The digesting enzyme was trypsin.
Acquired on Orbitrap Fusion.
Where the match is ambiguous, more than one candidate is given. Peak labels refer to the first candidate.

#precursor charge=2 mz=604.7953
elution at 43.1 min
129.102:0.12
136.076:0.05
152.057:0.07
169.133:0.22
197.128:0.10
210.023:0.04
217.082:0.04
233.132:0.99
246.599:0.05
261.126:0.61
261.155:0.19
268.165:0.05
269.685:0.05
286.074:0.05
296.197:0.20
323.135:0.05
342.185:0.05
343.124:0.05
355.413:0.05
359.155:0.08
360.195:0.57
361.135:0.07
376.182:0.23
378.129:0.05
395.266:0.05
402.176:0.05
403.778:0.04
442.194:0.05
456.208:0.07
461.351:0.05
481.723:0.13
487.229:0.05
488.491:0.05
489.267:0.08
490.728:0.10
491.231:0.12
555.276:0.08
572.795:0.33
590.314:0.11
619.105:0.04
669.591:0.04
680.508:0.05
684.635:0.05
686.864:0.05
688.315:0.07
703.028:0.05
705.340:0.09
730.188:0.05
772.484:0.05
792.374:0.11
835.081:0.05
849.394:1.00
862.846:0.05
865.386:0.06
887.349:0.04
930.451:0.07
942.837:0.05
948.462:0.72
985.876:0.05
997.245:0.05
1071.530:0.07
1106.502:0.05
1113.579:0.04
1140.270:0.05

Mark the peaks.
261.155 [y2 +NK], 376.182 [y3 +D], 489.267 [y4 +I], 590.314 [y5 +T], 705.340 [y6 +D], 792.374 [y7 +S], 849.394 [y8 +G], 948.462 [y9 +V], 261.126 [b2 +M[Oxidation]L], 360.195 [b3 +V], 129.102 [y1-H2O], 359.155 [y3-NH3], 688.315 [y6-NH3], 930.451 [y9-H2O], 197.128 [b2-CH4SO], 296.197 [b3-CH4SO], 342.185 [b3-H2O], 555.276 [b6-CH4SO], 233.132 [a2], 572.795 [prec-CH4SO 2+], 217.082 [int. DT], 361.135 [int. GSDT]

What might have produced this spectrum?
M[Oxidation]LVGSDTIDNK
Certainty: secure
Close rivals: none close

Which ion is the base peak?
The signal at m/z 849.394 corresponds to y8, namely the last 8 residues (GSDTIDNK), charge 1+.

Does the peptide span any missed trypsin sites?
Zero missed sites.

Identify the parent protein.
Chloroplast vesicle-inducing protein in plastids 1 (CHLRE_13g583550v5, Q66YD0), residues 224 to 234.